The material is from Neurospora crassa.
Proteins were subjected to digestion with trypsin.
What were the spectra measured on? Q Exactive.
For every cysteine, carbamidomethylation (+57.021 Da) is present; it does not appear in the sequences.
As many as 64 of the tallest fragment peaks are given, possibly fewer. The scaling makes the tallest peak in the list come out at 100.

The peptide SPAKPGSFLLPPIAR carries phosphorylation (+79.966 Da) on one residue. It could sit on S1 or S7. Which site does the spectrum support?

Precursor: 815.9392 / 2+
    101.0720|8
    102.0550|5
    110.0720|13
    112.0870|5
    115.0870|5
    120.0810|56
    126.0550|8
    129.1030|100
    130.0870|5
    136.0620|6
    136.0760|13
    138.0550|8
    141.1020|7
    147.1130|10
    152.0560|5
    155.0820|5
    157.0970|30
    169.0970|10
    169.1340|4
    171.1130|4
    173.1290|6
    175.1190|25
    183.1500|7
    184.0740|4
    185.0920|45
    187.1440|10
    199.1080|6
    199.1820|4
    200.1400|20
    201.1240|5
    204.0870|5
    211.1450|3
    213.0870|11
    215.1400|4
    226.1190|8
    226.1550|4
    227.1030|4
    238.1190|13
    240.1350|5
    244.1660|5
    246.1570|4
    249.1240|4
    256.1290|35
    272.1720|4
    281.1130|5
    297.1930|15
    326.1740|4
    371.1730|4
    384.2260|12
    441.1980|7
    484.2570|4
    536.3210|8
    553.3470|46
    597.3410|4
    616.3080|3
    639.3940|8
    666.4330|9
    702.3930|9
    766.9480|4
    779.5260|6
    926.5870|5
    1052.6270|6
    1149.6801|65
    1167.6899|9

site: S7 | peptide: SPAKPGS(ph)FLLPPIAR. Modification at S7 explains b(2) at 185.0920, b(3) at 256.1290 and b(4) at 384.2260; modification at S1 does not.

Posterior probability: 99%
Peak assignments:
- y(11)-98, 1149.68
- imm. F, 120.08
- y(5), 553.35
- b(2), 185.09
- b(3), 256.13
- a(2), 157.10
- y(1), 175.12
- internal AK, 200.14
- internal PAK, 297.19
- b(3)-18, 238.12
- b(4), 384.23
- internal PA, 169.10
- y(6), 666.43
- y(12)-98^2, 639.39
- y(5)-17, 536.32
- internal LP-28, 183.15
- internal PA-28, 141.10
- y(10)-98, 1052.63
- internal PG, 155.08
- y(8), 926.59
- imm. R-17, 112.09
- prec-98^2, 766.95
- y(2), 246.16
- internal KP, 226.16
- internal LP, 211.15